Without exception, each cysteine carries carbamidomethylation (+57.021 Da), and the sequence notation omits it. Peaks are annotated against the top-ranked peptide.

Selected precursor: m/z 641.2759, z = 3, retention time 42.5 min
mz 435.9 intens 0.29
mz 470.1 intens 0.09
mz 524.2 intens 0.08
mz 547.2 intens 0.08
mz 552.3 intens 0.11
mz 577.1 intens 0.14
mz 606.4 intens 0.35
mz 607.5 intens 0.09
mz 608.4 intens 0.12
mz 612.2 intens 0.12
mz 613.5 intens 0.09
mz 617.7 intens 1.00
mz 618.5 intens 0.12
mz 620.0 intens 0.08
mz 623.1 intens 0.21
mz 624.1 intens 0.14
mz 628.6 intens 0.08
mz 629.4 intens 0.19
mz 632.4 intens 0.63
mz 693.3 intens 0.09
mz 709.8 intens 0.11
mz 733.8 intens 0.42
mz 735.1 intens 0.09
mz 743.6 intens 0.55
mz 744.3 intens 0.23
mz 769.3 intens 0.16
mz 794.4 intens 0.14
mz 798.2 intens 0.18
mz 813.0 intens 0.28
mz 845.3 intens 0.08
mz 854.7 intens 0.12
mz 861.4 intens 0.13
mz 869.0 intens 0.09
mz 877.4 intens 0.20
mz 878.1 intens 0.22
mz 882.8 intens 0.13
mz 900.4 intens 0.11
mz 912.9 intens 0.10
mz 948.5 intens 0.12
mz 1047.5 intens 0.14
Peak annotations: y6 = 606.4, y8 = 900.4, y12(2+) = 733.8, y14(2+) = 813.0, y15(2+) = 877.4, y16(3+) = 617.7, y10(2+) or b10(2+) = 577.1, y7 or y13(2+) = 769.3, y6 M+1 = 607.5
Top hit: APESAWQHDMYSDASAR - high, 90%
Monoisotopic mass: 1920.8061 Da; Error: -0.1 ppm; Share of listed intensity explained: 36%; Neutral mass: 1920.806 Da; Order taken from the database: S4-A5, W6-D9, M10-Y11, S12-R17

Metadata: The proteins were cleaved with trypsin. Fragmentation used: CID. MS2 resolution: low (0.5 m/z tolerance).